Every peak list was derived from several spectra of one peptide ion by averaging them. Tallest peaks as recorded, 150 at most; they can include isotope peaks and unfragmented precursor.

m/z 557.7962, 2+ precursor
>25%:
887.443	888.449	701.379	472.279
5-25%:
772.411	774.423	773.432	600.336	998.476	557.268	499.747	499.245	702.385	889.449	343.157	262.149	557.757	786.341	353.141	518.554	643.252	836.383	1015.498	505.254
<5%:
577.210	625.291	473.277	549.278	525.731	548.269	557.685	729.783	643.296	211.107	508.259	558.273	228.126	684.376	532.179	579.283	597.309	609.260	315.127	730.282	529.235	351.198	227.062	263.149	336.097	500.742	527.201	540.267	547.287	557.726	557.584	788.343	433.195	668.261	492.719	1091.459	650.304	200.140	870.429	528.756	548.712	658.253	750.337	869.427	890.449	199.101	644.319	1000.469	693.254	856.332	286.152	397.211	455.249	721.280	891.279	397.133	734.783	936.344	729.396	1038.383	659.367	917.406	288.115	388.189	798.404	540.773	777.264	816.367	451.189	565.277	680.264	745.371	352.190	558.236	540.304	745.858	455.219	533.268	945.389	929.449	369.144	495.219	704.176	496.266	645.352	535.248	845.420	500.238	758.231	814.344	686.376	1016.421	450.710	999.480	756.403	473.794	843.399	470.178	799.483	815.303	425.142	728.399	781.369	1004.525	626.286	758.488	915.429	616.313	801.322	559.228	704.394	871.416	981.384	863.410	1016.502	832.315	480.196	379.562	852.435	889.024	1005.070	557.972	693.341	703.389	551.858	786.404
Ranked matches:
1) VQDATQPLSR: 0.99
PTMs: none; Intensity explained: 54%
Fragment assignments:
- 887.44: y8
- 888.45: y8 iso1
- 701.38: y6
- 472.28: y4
- 772.41: y7
- 600.34: y5
- 998.48: y9-NH3
- 499.75: y9-NH3 2+
- 499.25: y9-H2O 2+
- 702.39: y6 iso1
- 889.45: y8 iso2
- 343.16: b3
- 262.15: y2
- 836.38: b8-NH3
- 1015.50: y9
- 625.29: b6-H2O
- 473.28: y4 iso1
- 549.28: parent-NH3 2+
- 643.30: b6
- 211.11: b2-NH3
- 508.26: y9 2+
- 228.13: b2
- 684.38: y6-NH3
- 315.13: QDA internal
- 351.20: y6 2+
- 263.15: y2 iso1
- 200.14: a2
- 870.43: y8-NH3
- 869.43: y8-H2O
- 890.45: y8 iso3
- 455.25: y4-NH3
- 288.12: DAT internal
- 999.48: y9-NH3 iso1
- 626.29: b6-NH3
- 1016.50: y9 iso1
- 703.39: y6 iso2

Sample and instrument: Sample origin: Zea mays. Peptide fragmentation: CID.